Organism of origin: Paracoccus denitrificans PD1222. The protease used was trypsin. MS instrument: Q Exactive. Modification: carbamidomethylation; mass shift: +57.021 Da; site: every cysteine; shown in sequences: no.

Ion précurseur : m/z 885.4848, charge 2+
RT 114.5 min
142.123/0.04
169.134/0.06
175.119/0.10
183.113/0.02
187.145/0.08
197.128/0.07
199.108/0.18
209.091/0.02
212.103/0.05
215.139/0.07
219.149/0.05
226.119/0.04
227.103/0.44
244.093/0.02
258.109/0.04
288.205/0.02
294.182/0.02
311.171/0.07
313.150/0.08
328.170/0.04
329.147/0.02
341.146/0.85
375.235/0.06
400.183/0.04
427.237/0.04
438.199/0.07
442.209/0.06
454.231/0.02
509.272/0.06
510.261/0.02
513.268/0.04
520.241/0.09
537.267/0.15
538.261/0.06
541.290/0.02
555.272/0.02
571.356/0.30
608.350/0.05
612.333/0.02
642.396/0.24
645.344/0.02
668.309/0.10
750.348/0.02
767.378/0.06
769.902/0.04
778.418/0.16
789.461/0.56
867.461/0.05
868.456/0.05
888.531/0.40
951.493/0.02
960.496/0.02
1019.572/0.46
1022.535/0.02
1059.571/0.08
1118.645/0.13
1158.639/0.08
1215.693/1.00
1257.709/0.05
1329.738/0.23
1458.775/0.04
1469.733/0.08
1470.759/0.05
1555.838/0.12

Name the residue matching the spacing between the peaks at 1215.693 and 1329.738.
The distance between the peaks is 114.045, which fits the residue mass of asparagine (N), 114.043.

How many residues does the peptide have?
The peptide is 16 residues long.

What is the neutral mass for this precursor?
M = (m/z − 1.00728) × 2 = 1768.955 Da.

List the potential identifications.
LTPENPVMVFAPSVLR (confidence 0.98)

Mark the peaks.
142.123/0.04 [unknown]
169.134/0.06 [unknown]
175.119/0.10 [y1]
183.113/0.02 [unknown]
187.145/0.08 [a2]
197.128/0.07 [b2-H2O]
199.108/0.18 [int(TP)]
209.091/0.02 [int(PE-H2O)]
212.103/0.05 [int(NP)]
215.139/0.07 [b2]
219.149/0.05 [unknown]
226.119/0.04 [unknown]
227.103/0.44 [int(PE)]
244.093/0.02 [int(EN)]
258.109/0.04 [unknown]
288.205/0.02 [y2]
294.182/0.02 [b3-H2O]
311.171/0.07 [int(NPV)]
313.150/0.08 [unknown]
328.170/0.04 [int(PVM)]
329.147/0.02 [unknown]
341.146/0.85 [int(PEN)]
375.235/0.06 [unknown]
400.183/0.04 [unknown]
427.237/0.04 [int(PVMV)]
438.199/0.07 [int(PENP)]
442.209/0.06 [int(NPVM)]
454.231/0.02 [unknown]
509.272/0.06 [unknown]
510.261/0.02 [unknown]
513.268/0.04 [unknown]
520.241/0.09 [unknown]
537.267/0.15 [b5-H2O]
538.261/0.06 [unknown]
541.290/0.02 [unknown]
555.272/0.02 [b5]
571.356/0.30 [y5]
608.350/0.05 [y11++]
612.333/0.02 [unknown]
642.396/0.24 [y6]
645.344/0.02 [int(PVMVFA)]
668.309/0.10 [int(PENPVM)]
750.348/0.02 [unknown]
767.378/0.06 [unknown]
769.902/0.04 [y14-NH3++]
778.418/0.16 [y14++]
789.461/0.56 [y7]
867.461/0.05 [unknown]
868.456/0.05 [unknown]
888.531/0.40 [y8]
951.493/0.02 [unknown]
960.496/0.02 [unknown]
1019.572/0.46 [y9]
1022.535/0.02 [unknown]
1059.571/0.08 [unknown]
1118.645/0.13 [y10]
1158.639/0.08 [unknown]
1215.693/1.00 [y11]
1257.709/0.05 [unknown]
1329.738/0.23 [y12]
1458.775/0.04 [y13]
1469.733/0.08 [unknown]
1470.759/0.05 [unknown]
1555.838/0.12 [y14]

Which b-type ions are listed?
b2 and b5.

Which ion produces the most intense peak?
m/z 1215.693, ion y11, the last 11 residues (PVMVFAPSVLR), charge 1+.

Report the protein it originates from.
ornithine decarboxylase (Pden_2321, A1B4G8), residues 25 to 40.